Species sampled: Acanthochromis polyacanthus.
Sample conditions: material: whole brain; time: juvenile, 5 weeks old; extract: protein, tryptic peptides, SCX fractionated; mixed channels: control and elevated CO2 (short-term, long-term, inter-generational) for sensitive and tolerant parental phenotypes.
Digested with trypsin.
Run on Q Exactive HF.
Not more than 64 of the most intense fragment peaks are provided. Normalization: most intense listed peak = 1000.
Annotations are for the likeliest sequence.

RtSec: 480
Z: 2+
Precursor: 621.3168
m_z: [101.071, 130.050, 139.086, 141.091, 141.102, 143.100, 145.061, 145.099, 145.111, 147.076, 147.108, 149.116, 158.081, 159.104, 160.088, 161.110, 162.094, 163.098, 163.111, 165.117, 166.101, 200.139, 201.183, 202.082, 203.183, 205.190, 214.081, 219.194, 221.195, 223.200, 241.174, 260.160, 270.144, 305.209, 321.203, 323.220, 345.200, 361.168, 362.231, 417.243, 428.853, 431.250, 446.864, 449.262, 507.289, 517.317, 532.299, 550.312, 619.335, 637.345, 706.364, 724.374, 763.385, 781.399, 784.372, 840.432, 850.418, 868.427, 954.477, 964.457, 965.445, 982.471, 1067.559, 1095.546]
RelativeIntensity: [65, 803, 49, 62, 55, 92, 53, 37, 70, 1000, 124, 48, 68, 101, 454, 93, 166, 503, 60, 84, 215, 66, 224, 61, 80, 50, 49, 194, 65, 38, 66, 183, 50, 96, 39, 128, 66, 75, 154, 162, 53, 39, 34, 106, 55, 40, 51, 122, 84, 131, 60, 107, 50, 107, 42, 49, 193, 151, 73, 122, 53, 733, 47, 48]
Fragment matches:
m/z 147.08: y1
m/z 130.05: y1-NH3
m/z 982.47: b8
m/z 850.42: b7-H2O
m/z 260.16: y2
m/z 362.23: b1
m/z 868.43: b7
m/z 637.35: b4
m/z 550.31: b3
m/z 964.46: b8-H2O
m/z 724.37: b5
m/z 781.40: b6
m/z 449.26: b2
m/z 305.21: cleaved tag
m/z 619.34: b4-H2O
m/z 954.48: a8
m/z 101.07: Imm-Q
m/z 202.08: int(SN)
m/z 706.36: b5-H2O
m/z 145.06: int(SG)
m/z 965.45: b8-NH3
m/z 532.30: b3-H2O
m/z 763.39: b6-H2O
m/z 840.43: a7
m/z 1095.55: b9
m/z 1067.56: a9
m/z 431.25: b2-H2O
Proposed peptide: (itraq8)-GSTSSGSNIQ
Certainty: near certain
Mods: an iTRAQ 8-plex tag on the N-terminus
Elemental formula: C42[13C]7H84N15[15N]O21
Calculated mass: 1240.6202 Da
Precursor error: -0.9 ppm
Explained intensity: 55%
Cleavages seen: 9 of 9
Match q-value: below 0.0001
Residues the ladder does not order: none